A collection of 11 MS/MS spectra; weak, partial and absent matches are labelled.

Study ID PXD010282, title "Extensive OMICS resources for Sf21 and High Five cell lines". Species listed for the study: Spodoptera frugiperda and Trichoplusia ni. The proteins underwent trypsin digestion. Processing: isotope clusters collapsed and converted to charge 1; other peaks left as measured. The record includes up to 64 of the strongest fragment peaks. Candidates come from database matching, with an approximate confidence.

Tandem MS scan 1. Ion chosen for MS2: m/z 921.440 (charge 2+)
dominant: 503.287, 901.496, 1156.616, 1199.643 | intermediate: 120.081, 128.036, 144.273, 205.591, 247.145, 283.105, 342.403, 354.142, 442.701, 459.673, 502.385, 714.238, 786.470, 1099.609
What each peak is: y12 at 1199.643; y8 at 901.496; y4 at 503.287; y7 at 786.470; b3 at 283.105; b4 at 354.142
Candidates, best first:
- (pyro)-QNGAEC(cam)GGAIDAIVDQIK, probability 90%

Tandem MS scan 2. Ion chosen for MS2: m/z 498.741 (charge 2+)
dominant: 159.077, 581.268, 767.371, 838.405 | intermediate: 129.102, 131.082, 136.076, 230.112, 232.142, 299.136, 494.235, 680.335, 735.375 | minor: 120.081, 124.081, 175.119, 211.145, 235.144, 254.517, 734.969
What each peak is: y5 at 581.268; y7 at 767.371; b2 at 159.077; y8 at 838.405; y6 at 680.335; a2 at 131.082; y2 at 232.142; b4-H2O at 299.136; b3 at 230.112; y4 at 494.235; immonium F at 120.081; y1 at 175.119
Candidates, best first:
- SAASVSFDGR, probability 99%

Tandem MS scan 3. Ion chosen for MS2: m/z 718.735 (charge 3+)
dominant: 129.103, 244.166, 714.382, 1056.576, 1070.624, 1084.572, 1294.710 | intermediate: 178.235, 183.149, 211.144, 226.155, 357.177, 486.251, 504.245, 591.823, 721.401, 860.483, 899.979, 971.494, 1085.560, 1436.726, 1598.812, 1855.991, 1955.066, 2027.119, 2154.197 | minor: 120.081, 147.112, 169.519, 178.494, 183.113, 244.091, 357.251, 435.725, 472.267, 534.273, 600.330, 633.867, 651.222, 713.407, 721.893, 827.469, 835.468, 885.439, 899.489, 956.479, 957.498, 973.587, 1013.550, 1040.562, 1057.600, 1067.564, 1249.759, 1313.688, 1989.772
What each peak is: y2 at 244.166; y9 at 1070.624; b11 at 1084.572; a11 at 1056.576; b13 at 1294.710; y1-H2O at 129.103; internal PIFLQD at 714.382; y7 at 860.483; y17 at 1855.991; internal FLQD at 504.245; y18 at 1955.066; b10²⁺ at 486.251; internal IP-CO at 183.149; p at 2154.197; y2-H2O at 226.155; b14²⁺ at 721.401; internal LQD at 357.177; internal IP at 211.144; b10 at 971.494; y19²⁺ at 1013.550; b17²⁺ at 899.489; y3 at 357.251; b11-NH3 at 1067.564; y6 at 713.407; immonium F at 120.081; y15²⁺ at 835.468; internal QD at 244.091; y5 at 600.330; y1 at 147.112; b9²⁺ at 435.725; y11-H2O²⁺ at 633.867; y4 at 472.267; y8 at 973.587; b11-NH3²⁺ at 534.273; b2-NH3 at 183.113
Candidates, best first:
- KAVADGRGDTIPIFLQDIPK, probability 99%

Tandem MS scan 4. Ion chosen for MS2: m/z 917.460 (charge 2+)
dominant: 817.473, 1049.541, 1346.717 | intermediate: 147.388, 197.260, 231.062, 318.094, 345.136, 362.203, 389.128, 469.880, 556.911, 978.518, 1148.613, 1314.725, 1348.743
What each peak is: y13 at 1346.717; y10 at 1049.541; internal SDD at 318.094; y3 at 362.203; y9 at 978.518; y11 at 1148.613; internal SDDA at 389.128; internal DD at 231.062
Candidates, best first:
- VSDDAPTVASSTELVNTK, probability 90%

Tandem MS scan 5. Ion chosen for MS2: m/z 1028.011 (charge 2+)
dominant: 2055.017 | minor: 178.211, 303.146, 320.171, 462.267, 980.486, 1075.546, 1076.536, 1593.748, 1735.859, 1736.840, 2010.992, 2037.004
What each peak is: p at 2055.017; b8 at 980.486; y4 at 462.267; b2-NH3 at 303.146; y10 at 1075.546; b14 at 1593.748; y16 at 1735.859; b2 at 320.171
Candidates, best first:
- YRPITFSDVVGNEDTVSR, probability 60%
- none of these, probability 40%

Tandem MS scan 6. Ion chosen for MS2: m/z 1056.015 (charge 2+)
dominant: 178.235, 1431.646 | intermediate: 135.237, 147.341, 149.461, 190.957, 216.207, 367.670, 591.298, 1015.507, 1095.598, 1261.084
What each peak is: y13 at 1431.646; y9 at 1015.507; y5 at 591.298
Candidates, best first:
- VPNGNVVSEEAPNNVSEEVK, probability 60%
- none of these, probability 40%

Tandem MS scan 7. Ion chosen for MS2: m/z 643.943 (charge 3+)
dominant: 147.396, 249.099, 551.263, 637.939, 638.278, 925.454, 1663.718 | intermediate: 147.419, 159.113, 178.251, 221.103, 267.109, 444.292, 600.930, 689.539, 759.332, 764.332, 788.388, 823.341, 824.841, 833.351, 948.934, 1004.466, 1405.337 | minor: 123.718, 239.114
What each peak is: y14 at 1663.718; b2-H2O at 249.099; p-H2O³⁺+i at 638.278; y8 at 925.454; p-H2O³⁺ at 637.939; b2 at 267.109; y7 at 788.388; y4 at 444.292; y15³⁺ at 600.930; a2 at 239.114
Candidates, best first:
- EHFENSC(cam)THDNDVGIR, probability 90%

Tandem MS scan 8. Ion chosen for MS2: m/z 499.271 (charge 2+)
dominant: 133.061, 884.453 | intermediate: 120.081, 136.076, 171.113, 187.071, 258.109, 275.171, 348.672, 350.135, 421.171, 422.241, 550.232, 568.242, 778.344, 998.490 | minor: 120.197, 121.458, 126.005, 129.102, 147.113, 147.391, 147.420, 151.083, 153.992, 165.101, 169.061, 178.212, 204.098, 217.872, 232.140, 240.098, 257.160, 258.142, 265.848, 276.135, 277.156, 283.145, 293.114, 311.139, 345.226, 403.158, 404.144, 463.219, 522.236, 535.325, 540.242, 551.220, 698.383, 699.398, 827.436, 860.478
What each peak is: y7 at 884.453; immonium Y at 136.076; y3 at 422.241; immonium F at 120.081; internal GEY at 350.135; b2 at 171.113; y2 at 275.171; y2-NH3 at 258.142; y5 at 698.383; y1-H2O at 129.102; y1 at 147.113; y6 at 827.436; b4 at 463.219; y4 at 535.325; y2-H2O at 257.160
Candidates, best first:
- IGEYLFQK, probability 99%

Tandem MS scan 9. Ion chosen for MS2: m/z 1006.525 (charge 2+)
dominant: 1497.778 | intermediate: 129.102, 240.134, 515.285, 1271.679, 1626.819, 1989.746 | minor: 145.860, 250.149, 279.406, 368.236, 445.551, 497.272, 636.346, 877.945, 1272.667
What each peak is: y13 at 1497.778; y11 at 1271.679; b2-H2O at 240.134; b4 at 515.285; y14 at 1626.819; b4-H2O at 497.272; y11²⁺ at 636.346
Candidates, best first:
- EKKEPEPTFEILNNPAR, probability 90%

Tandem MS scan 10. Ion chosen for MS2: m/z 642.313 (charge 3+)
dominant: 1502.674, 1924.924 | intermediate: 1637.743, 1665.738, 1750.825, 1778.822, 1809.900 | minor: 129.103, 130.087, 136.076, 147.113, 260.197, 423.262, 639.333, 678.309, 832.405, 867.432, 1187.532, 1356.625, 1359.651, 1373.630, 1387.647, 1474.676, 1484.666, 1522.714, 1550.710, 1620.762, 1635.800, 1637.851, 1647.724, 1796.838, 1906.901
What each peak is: p at 1924.924; b13 at 1502.674; b14 at 1665.738; y15 at 1809.900; b15 at 1778.822; a14 at 1637.743; a15 at 1750.825; a13 at 1474.676; y1 at 147.113; immonium Y at 136.076; y1-NH3 at 130.087; y1-H2O at 129.103; b12 at 1373.630; y2 at 260.197; b10 at 1187.532; y13 at 1637.851; b13-H2O at 1484.666; b14-H2O at 1647.724; y3 at 423.262; b12-H2O²⁺ at 678.309; y5 at 639.333
Candidates, best first:
- DGDRELSREEVSEYLK, probability 99%

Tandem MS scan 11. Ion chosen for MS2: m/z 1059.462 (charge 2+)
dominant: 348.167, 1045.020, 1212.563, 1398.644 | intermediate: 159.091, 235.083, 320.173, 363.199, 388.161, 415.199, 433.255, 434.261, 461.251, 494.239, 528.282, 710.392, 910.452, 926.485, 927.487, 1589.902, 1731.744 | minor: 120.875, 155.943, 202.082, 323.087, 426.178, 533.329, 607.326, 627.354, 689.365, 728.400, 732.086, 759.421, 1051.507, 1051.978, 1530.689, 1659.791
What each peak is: y11 at 1212.563; y12 at 1398.644; immonium W at 159.091; b3 at 388.161; y8 at 926.485; y3 at 363.199; y4 at 494.239; y5 at 607.326; b2 at 202.082; y6-NH3 at 689.365
Candidates, best first:
- NSWSNMWGNDGYVLMSTR, probability 90%